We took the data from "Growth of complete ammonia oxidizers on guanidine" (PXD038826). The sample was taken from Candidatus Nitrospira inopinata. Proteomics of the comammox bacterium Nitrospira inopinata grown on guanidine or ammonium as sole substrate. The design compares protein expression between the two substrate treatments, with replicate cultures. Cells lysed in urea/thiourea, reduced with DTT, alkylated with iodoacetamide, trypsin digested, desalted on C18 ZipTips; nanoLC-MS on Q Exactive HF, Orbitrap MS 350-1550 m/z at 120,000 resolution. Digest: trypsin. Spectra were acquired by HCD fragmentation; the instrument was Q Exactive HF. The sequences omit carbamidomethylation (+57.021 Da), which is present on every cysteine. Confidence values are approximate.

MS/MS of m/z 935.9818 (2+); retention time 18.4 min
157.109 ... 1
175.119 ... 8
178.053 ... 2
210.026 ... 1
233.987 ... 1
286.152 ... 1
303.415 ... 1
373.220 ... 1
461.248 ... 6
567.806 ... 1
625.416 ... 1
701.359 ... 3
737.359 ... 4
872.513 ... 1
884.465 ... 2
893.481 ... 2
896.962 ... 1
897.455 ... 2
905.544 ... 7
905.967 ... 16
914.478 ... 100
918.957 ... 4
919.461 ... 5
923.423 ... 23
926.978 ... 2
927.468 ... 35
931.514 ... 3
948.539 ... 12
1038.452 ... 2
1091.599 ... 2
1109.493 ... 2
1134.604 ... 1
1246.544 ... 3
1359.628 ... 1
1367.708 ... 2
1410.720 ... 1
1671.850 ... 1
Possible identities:
1. RAK[Carbamyl]IIHADGEFEASQR	tentative
2. [Carbamyl]-RAKIIHADGEFEASQR	tentative
The fragments leave the site open.
From protein: Protein QmcA (NITINOP_1306, A0A0S4KSJ5); Organism: Candidatus Nitrospira; Observed mass: 1869.949 Da
Peak labels (best match):
| m/z | ion |
|---|---|
| 175.119 | y1 |
| 461.248 | y4 |
| 737.359 | y6 |
| 923.423 | y8 |
| 1038.452 | y9 |
| 1109.493 | y10 |
| 1246.544 | y11 |
| 1359.628 | y12 |
| 625.416 | b5 |
| 948.539 | b8 |
| 1134.604 | b10 |
| 567.806 | b10²⁺ |
| 1410.720 | b12 |
| 157.109 | y1-H2O |
| 286.152 | y2-NH3 |
| 931.514 | b8-NH3 |
| 926.978 | p-H2O²⁺ |
| 927.468 | p-NH3²⁺ |